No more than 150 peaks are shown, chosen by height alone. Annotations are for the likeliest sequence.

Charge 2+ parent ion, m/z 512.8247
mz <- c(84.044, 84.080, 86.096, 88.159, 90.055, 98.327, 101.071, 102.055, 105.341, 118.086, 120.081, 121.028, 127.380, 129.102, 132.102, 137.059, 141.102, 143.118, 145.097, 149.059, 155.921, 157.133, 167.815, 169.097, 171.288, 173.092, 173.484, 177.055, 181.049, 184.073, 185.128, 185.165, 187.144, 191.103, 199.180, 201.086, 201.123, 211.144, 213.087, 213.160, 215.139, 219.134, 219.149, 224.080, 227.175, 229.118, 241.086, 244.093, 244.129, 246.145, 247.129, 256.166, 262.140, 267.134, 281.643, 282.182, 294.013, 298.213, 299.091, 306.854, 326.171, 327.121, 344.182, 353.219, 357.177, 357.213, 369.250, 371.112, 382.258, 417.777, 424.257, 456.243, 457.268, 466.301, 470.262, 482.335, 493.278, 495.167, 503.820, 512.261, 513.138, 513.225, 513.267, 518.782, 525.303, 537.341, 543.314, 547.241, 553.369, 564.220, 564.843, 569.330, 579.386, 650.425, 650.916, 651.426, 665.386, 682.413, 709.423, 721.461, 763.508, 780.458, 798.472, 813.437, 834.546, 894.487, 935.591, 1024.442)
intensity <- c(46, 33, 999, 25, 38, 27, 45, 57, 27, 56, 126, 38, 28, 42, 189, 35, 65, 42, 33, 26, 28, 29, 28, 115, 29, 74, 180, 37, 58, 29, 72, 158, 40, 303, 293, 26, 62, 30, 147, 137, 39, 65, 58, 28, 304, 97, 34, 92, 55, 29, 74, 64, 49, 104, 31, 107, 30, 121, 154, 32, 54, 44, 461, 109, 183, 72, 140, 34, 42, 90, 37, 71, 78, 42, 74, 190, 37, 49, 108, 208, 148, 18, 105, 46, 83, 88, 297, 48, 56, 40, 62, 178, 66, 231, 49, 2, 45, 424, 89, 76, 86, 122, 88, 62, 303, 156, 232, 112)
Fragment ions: 90.055 y1, 191.103 y2, 262.140 y3, 543.314 y6, 798.472 y9, 227.175 b2, 298.213 b3, 369.250 b4, 482.335 b5, 579.386 b6, 650.425 b7, 763.508 b8, 834.546 b9, 935.591 b10, 173.092 y2-H2O, 244.129 y3-H2O, 357.213 y4-H2O, 525.303 y6-H2O, 709.423 y8-H2O, 780.458 y9-H2O, 199.180 a2, 503.820 p-H2O^2, 141.102 internal PA-CO, 157.133 internal LA-CO, 169.097 internal PA, 185.128 internal LA, 211.144 internal LP, 256.166 internal LAA, 282.182 internal ALP, 353.219 internal AALP, 86.096 imm. L/I, 651.426 b7 iso1
Top hit: LLAALPALATA (confident)
PTMs: none
Molecular formula: C48H85N11O13
Theoretical neutral mass: 1023.6328 Da
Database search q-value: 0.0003
Neutral mass: 1023.635 Da
Residues whose order the peaks leave open: none

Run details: The biological material was derived from Homo sapiens. Protease treatment was omitted before the peptides were measured. Spectrometer: Orbitrap Fusion.